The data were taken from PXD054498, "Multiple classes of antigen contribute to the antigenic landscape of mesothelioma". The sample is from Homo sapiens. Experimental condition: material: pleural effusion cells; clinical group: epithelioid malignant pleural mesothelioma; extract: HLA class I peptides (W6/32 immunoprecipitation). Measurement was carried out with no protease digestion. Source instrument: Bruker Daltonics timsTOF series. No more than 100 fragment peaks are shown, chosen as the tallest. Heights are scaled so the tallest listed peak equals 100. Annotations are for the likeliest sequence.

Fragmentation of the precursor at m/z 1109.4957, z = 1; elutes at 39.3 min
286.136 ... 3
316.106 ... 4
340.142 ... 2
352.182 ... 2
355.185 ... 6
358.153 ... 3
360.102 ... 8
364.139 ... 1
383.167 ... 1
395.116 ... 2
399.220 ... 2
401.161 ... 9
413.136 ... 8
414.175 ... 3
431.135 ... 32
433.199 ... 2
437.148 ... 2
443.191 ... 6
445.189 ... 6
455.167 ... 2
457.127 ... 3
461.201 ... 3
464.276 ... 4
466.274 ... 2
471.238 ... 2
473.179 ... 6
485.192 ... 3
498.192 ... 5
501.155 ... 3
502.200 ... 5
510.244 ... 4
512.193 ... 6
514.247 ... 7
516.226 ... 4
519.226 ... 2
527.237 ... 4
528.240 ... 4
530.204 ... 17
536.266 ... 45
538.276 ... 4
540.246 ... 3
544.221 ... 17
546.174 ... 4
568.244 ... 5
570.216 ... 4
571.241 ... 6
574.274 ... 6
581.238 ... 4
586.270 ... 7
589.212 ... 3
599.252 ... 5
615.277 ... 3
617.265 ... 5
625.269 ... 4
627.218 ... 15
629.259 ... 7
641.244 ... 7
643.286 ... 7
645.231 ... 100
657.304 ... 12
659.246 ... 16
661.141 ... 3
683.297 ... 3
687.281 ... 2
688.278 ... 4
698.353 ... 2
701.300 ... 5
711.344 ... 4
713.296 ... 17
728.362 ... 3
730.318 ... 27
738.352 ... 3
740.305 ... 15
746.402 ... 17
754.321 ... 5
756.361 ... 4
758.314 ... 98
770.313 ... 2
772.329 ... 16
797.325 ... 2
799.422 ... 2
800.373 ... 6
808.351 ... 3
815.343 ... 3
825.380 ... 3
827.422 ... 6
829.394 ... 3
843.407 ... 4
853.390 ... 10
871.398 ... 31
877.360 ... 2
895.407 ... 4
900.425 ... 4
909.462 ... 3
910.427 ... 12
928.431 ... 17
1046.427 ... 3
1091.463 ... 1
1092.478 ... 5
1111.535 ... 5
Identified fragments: 352.182 is y3 +LGY, 895.407 is y8, 286.136 is b3 +DVA, 401.161 is b4 +D, 530.204 is b5 +E, 645.231 is b6 +D, 758.314 is b7 +I, 871.398 is b8 +L, 928.431 is b9 +G, 877.360 is y8-H2O, 512.193 is b5-H2O, 627.218 is b6-H2O, 740.305 is b7-H2O, 853.390 is b8-H2O, 910.427 is b9-H2O, 730.318 is a7, 843.407 is a8, 900.425 is a9, 1091.463 is prec-H2O, 1092.478 is prec-NH3, 316.106 is ADE internal, 340.142 is EDI-H2O internal, 358.153 is EDI internal, 360.102 is DED internal, 399.220 is DILG internal, 431.135 is ADED internal, 471.238 is EDIL internal, 473.179 is DEDI internal
Ranking:
- DVADEDILGY (99%)
Mods: none; Monoisotopic mass: 1108.4924 Da; Error: -3.6 ppm; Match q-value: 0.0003; Protein match: Protein phosphatase 1 regulatory subunit 12A (PPP1R12A, O14974); Taxon: Homo sapiens; Order taken from the database: D1-V2
Probably mixed in: EAYPLPGVTY, charge 1, m/z 1109.55; its peaks: 461.201 is b4, 536.266 is y5, 574.274 is b5, 728.362 is b7, 746.402 is y7, 827.422 is b8, 909.462 is y8